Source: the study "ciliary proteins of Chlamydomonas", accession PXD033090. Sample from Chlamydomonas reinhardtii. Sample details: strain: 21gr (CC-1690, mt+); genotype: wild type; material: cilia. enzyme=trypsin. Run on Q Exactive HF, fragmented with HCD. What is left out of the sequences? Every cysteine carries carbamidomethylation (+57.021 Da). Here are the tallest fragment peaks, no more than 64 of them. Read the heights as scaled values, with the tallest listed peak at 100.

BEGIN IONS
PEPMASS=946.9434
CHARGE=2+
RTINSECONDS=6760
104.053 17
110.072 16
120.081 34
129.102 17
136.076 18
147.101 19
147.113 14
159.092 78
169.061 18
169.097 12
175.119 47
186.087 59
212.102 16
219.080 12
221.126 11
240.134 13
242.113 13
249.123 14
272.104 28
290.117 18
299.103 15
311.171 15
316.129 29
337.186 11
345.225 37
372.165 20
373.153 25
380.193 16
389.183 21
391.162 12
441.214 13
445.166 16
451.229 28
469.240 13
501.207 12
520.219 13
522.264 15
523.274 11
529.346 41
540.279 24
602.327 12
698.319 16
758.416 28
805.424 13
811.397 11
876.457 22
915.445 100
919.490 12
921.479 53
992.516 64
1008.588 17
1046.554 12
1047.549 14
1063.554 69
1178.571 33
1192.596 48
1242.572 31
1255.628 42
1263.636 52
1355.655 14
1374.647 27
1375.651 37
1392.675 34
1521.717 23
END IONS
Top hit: GQWEEAEAAYNDAIGLR
Posterior probability: 99%
Modified residues: none
Molecular formula: C82H121N23O29
Theoretical neutral mass: 1891.8701 Da
Precursor error: +1.2 ppm
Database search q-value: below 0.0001
Organism: Chlamydomonas reinhardtii
Neutral mass: 1891.872 Da
Residues whose order the peaks leave open: G1-Q2, N11-D12, A13-I14, G15-L16
Assigned peaks: [(136.076, "imm Y"), (159.092, "imm W"), (169.061, "b(2)-NH3+"), (175.119, "y(1)+"), (186.087, "b(2)+"), (316.129, "int. WE"), (345.225, "y(3)+"), (372.165, "b(3)+"), (501.207, "b(4)+"), (523.274, "y(10)-H2O++"), (529.346, "y(5)+"), (758.416, "y(7)+"), (921.479, "y(8)+"), (992.516, "y(9)+"), (1063.554, "y(10)+"), (1192.596, "y(11)+"), (1263.636, "y(12)+"), (1375.651, "y(13)-NH3+"), (1392.675, "y(13)+"), (1521.717, "y(14)+")]